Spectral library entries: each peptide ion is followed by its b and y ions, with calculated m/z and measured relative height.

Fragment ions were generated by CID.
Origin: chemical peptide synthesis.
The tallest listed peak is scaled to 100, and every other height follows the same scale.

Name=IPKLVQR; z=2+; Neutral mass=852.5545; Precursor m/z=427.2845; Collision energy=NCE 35
ProductMz  height     annotation
175.119    4.00       y(1)
211.144    4.00       b(2)
226.665    5.00       b(4)²⁺
303.178    3.00       y(2)
322.216    34.01      y(5)²⁺
339.239    4.00       b(3)
340.229    2.00       b(6)²⁺
370.742    100.00     y(6)²⁺
402.246    11.00      y(3)
452.323    3.00       b(4)
515.330    16.00      y(4)
643.425    15.00      y(5)
679.450    2.00       b(6)
740.478    6.00       y(6)

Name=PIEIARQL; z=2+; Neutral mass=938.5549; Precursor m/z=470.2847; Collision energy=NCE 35
ProductMz  height     annotation
211.144    26.00      b(2)
260.160    2.00       y(2)
340.187    24.00      b(3)
404.737    22.00      b(7)²⁺
416.262    9.00       y(3)
453.271    14.00      b(4)
487.299    27.00      y(4)
524.308    3.00       b(5)
600.383    33.01      y(5)
680.409    6.00       b(6)
729.425    100.00     y(6)
808.468    3.00       b(7)
842.509    8.00       y(7)

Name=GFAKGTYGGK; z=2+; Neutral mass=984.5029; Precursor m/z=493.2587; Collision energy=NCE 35
ProductMz  height     annotation
204.134    4.00       y(2)
205.097    16.00      b(2)
231.129    5.00       b(5)²⁺
261.156    4.00       y(3)
276.134    9.00       b(3)
281.653    1.00       b(6)²⁺
355.695    11.00      y(7)²⁺
391.214    54.98      y(8)²⁺
404.229    4.00       b(4)
420.206    7.00       b(9)²⁺
424.219    9.00       y(4)
461.251    11.00      b(5)
464.748    17.00      y(9)²⁺
525.267    5.00       y(5)
562.298    2.00       b(6)
582.288    100.00     y(6)
710.383    33.01      y(7)
725.362    3.00       b(7)
781.420    27.00      y(8)
782.383    18.01      b(8)
839.405    7.00       b(9)

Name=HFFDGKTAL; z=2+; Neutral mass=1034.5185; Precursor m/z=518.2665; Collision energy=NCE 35
ProductMz  height     annotation
203.139    8.00       y(2)
216.644    4.00       y(4)²⁺
245.155    1.00       y(5)²⁺
274.119    2.00       b(4)²⁺
285.135    98.00      b(2)
304.187    8.00       y(3)
366.677    2.00       b(6)²⁺
417.201    16.00      b(7)²⁺
432.203    14.00      b(3)
449.737    2.00       y(8)²⁺
452.719    93.99      b(8)²⁺
489.303    32.01      y(5)
547.230    31.01      b(4)
604.330    21.00      y(6)
732.346    43.99      b(6)
751.398    100.00     y(7)
833.394    4.00       b(7)
898.467    35.01      y(8)
904.431    3.00       b(8)

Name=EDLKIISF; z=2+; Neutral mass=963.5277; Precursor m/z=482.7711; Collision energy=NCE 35
ProductMz  height     annotation
166.086    29.00      y(1)
245.077    2.00       b(2)
253.118    100.00     y(2)
358.161    2.00       b(3)
360.736    2.00       y(6)²⁺
366.202    9.00       y(3)
400.232    5.00       b(7)²⁺
607.381    9.00       y(5)
712.424    8.00       b(6)
720.465    5.00       y(6)
799.456    9.00       b(7)

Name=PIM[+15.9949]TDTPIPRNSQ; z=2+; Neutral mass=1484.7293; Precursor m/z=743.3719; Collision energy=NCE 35
ProductMz  height     annotation
358.180    10.00      b(3)
456.749    1.00       y(8)²⁺
459.227    4.00       b(4)
504.252    4.00       y(4)
514.262    1.00       y(9)²⁺
569.800    4.00       b(10)²⁺
574.254    24.00      b(5)
601.305    100.00     y(5)
626.821    6.00       b(11)²⁺
638.304    16.00      y(11)²⁺
670.337    28.00      b(12)²⁺
675.302    21.00      b(6)
694.846    6.00       y(12)²⁺
714.389    7.00       y(6)
772.355    3.00       b(7)
811.442    43.99      y(7)
885.439    37.01      b(8)
912.490    32.01      y(8)
982.491    3.00       b(9)
1027.517   7.00       y(9)
1128.564   15.00      y(10)
1138.593   2.00       b(10)
1252.635   2.00       b(11)
1275.600   7.00       y(11)
1339.667   4.00       b(12)

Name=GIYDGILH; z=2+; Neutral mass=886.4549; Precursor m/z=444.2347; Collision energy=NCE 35
ProductMz  height     annotation
156.077    3.00       y(1)
171.113    24.00      b(2)
269.161    5.00       y(2)
334.176    9.00       b(3)
359.182    26.00      y(6)²⁺
382.245    2.00       y(3)
415.724    2.00       y(7)²⁺
439.266    5.00       y(4)
506.225    1.00       b(5)
554.293    20.00      y(5)
619.309    2.00       b(6)
717.357    100.00     y(6)
732.393    2.00       b(7)